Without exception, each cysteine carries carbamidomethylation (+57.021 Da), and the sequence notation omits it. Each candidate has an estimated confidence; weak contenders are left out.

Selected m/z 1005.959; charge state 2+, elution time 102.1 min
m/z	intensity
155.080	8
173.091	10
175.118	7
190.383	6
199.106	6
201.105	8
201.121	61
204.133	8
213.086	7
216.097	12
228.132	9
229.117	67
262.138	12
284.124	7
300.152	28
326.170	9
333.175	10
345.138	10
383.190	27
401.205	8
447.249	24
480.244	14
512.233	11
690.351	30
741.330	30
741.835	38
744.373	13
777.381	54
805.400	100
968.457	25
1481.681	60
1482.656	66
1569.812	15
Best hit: DIATEPGNNMYPEVFADK
Posterior probability: 0.99
Molecular formula: C88H131N21O31S; Explained intensity: 70%; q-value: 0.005; Observed mass: 2009.903 Da
Interpreted peaks:
155.080	8	int. PG
173.091	10	int. AT
175.118	7	?
190.383	6	?
199.106	6	?
201.105	8	?
201.121	61	a2+
204.133	8	?
213.086	7	?
216.097	12	?
228.132	9	?
229.117	67	b2+
262.138	12	y2+
284.124	7	int. EPG
300.152	28	b3+
326.170	9	int. PEV
333.175	10	y3+
345.138	10	?
383.190	27	b4-H2O+
401.205	8	b4+
447.249	24	?
480.244	14	y4+
512.233	11	b5-H2O+
690.351	30	y6-H2O+
741.330	30	y13++
741.835	38	y13++ M+1
744.373	13	?
777.381	54	?
805.400	100	y7+
968.457	25	y8+
1481.681	60	y13+
1482.656	66	?
1569.812	15	?

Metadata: Proteolysis: trypsin. Instrument for these spectra: Q Exactive.